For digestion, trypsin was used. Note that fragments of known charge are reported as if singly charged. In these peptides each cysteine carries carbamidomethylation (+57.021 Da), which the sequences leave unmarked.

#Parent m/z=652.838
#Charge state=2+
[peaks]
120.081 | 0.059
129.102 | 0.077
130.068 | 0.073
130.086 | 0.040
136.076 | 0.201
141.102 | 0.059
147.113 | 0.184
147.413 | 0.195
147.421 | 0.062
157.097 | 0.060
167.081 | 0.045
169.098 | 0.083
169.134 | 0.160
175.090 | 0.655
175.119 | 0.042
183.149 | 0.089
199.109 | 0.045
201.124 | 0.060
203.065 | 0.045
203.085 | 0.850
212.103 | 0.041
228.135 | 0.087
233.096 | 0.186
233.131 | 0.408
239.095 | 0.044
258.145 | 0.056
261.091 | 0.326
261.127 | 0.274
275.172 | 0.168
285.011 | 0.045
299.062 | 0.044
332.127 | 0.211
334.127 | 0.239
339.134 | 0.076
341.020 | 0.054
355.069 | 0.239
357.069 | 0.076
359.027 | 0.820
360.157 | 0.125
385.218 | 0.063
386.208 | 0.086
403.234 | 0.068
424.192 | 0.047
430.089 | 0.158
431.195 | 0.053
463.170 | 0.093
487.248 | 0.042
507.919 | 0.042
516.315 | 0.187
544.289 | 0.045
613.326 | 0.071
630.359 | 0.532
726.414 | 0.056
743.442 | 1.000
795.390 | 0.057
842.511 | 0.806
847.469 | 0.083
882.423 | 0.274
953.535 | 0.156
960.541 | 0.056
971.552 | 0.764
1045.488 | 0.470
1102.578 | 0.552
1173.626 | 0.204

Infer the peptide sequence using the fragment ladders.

The uncharged mass of the precursor at m/z 652.838 (2+) is 1303.661 Da.

y series | from C-terminus | start H2O + H+ (19.018):
y1 147.113: +128.095 = K
y2 275.172: +128.059 = Q
y3 403.234: +128.062 = Q
y4 516.315: +113.081 = L/I
y5 630.359: +114.044 = N
y6 743.442: +113.083 = L/I
y7 842.511: +99.069 = V
y8 971.552: +129.041 = E
y10 1173.626: +202.074 = a gap that fits A + M, or D + S (order open)
Intact peptide (MH+) less the final y ion: 131.04 = M

Start at 1.007 (a proton) and follow the b series from the N-terminus:
b2 203.085: +202.078 = a gap that fits A + M, or D + S, or T + T (order open)
b3 334.127: +131.042 = M
b4 463.170: +129.043 = E

Joining the ladders at b 203.085 and y 1173.626: 71.04 = A

Peptide matched to the spectrum: MAMEVLNLQQK, computed mass 1303.663 Da. The masses do not tell L from I, so that choice is not read from the ladders.

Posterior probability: 99%
Annotation:
129.102	y_1-18
130.086	y_1-17
147.113	y_1
175.090	a_2
203.085	b_2
228.135	int LN
233.096	int ME-28
258.145	y_2-17
261.091	int ME
275.172	y_2
332.127	int AME
334.127	b_3
360.157	int MEV
385.218	y_3-18
386.208	y_3-17
403.234	y_3
431.195	int AMEV
463.170	b_4
516.315	y_4
613.326	y_5-17
630.359	y_5
726.414	y_6-17
743.442	y_6
842.511	y_7
953.535	y_8-18
971.552	y_8
1173.626	y_10